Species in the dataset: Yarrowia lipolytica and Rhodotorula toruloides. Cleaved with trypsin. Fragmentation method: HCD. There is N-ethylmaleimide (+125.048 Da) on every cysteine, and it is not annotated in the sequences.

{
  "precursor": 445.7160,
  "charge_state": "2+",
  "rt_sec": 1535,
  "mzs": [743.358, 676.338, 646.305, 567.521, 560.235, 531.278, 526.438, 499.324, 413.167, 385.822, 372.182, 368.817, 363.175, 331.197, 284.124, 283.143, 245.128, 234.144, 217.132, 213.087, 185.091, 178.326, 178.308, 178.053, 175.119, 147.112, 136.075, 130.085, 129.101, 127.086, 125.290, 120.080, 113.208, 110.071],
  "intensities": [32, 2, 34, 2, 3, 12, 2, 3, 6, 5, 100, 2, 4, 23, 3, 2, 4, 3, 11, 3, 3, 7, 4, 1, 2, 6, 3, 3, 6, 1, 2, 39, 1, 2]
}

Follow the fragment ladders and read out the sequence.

A precursor at m/z 445.7160 with charge 2+ means a neutral mass of 889.417 Da.

y-ion series, C-terminus onward, starting at 19.018 (water plus a proton):
y1 147.112: +128.094 = K
y2 234.144: +87.032 = S
y3 331.197: +97.053 = P
y5 531.278: +200.081 = a gap, perhaps A + E
y6 646.305: +115.027 = D
y7 743.358: +97.053 = P
How far from the last y ion to MH+? 147.07 = F

From a start of one proton (1.007), the b ions read from the N-terminal end:
b2 245.128: +244.121 = a gap, perhaps F + P, or L/I + M
b? 560.235: +315.107 = a gap, perhaps C(+125.05) + S, or E + W
What is left from the last b ion to MH+ less water: 312.18 = an open gap

Combined: FPD[gap 200.081]PSK. These steps give only the mass of each gap.

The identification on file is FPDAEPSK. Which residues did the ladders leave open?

- AE: calculated 200.080, observed 200.081
Whole peptide: calculated 889.418 Da, measured 889.417.

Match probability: 99%
Interpreted peaks:
m/z 120.08: Imm-F
m/z 129.10: y1-H2O
m/z 130.09: y1-NH3
m/z 147.11: y1
m/z 185.09: int(PS)
m/z 213.09: int(PD)
m/z 217.13: a2
m/z 234.14: y2
m/z 245.13: b2
m/z 284.12: int(PDA)
m/z 331.20: y3
m/z 363.18: y7-H2O(2+)
m/z 372.18: y7(2+)
m/z 413.17: int(PDAE)
m/z 531.28: y5
m/z 560.24: b5
m/z 646.31: y6
m/z 743.36: y7